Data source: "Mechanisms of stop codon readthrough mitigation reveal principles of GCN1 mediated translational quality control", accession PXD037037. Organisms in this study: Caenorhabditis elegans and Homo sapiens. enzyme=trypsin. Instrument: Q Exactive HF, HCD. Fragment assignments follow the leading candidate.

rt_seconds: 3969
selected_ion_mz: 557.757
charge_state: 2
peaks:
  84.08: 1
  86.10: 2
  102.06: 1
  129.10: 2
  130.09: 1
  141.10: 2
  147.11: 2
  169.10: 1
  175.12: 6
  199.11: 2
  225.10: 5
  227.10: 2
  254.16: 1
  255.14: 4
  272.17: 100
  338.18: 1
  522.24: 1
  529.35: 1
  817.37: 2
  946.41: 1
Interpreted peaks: 147.11 = y1 +K | 817.37 = y7 | 946.41 = y8 +E | 522.24 = y9++ +P | 169.10 = b2 +AP | 129.10 = y1-H2O | 130.09 = y1-NH3 | 141.10 = a2 | 84.08 = immonium K-NH3 | 102.06 = immonium E
Assignment: APEFSSFSDK [0.90]
PTMs: none
Molecular formula: C50H71N11O18
Explained intensity: 11%
Backbone bonds with an ion: 4 of 9
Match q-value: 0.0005
Protein match: Innexin-14 (inx-14, O62136)
Order not shown by the fragments: F4-D9